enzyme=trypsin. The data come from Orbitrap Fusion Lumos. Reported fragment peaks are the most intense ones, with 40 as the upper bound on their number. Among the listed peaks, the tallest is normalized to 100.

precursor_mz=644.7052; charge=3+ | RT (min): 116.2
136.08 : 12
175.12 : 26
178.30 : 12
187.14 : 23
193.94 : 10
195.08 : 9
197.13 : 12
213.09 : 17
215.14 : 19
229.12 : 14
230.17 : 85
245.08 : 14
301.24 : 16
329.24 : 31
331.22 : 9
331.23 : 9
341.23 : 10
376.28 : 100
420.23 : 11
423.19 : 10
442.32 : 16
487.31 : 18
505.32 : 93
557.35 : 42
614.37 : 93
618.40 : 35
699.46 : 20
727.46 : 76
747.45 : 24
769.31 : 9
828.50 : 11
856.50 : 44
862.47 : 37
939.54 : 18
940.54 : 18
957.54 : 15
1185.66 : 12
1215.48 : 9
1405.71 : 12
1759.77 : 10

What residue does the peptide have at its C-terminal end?
K, lysine.

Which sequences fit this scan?
1. [+229.1629]-VIDGLETLDELEK[+229.1629]	99%

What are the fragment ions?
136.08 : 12 [n/a]
175.12 : 26 [n/a]
178.30 : 12 [n/a]
187.14 : 23 [int(TL-CO)]
193.94 : 10 [n/a]
195.08 : 9 [n/a]
197.13 : 12 [int(TL-H2O)]
213.09 : 17 [n/a]
215.14 : 19 [int(TL)]
229.12 : 14 [int(ID)]
230.17 : 85 [cleaved tag]
245.08 : 14 [int(DE)]
301.24 : 16 [a1]
329.24 : 31 [b1]
331.22 : 9 [n/a]
331.23 : 9 [n/a]
341.23 : 10 [n/a]
376.28 : 100 [y1]
420.23 : 11 [n/a]
423.19 : 10 [n/a]
442.32 : 16 [b2]
487.31 : 18 [y2-H2O]
505.32 : 93 [y2]
557.35 : 42 [b3]
614.37 : 93 [b4]
618.40 : 35 [y3]
699.46 : 20 [a5]
727.46 : 76 [b5]
747.45 : 24 [y4]
769.31 : 9 [n/a]
828.50 : 11 [a6]
856.50 : 44 [b6]
862.47 : 37 [y5]
939.54 : 18 [b7-H2O]
940.54 : 18 [b7-H2O 13C]
957.54 : 15 [b7]
1185.66 : 12 [b9]
1215.48 : 9 [n/a]
1405.71 : 12 [n/a]
1759.77 : 10 [n/a]

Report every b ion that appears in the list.
b1, b2, b3, b4, b5, b6, b7 and b9.

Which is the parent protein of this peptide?
Peptidyl-prolyl cis-trans isomerase-like 3 (Ppil3, Q9D6L8), residues 121 to 133.

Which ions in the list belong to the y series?
y1, y2, y3, y4 and y5.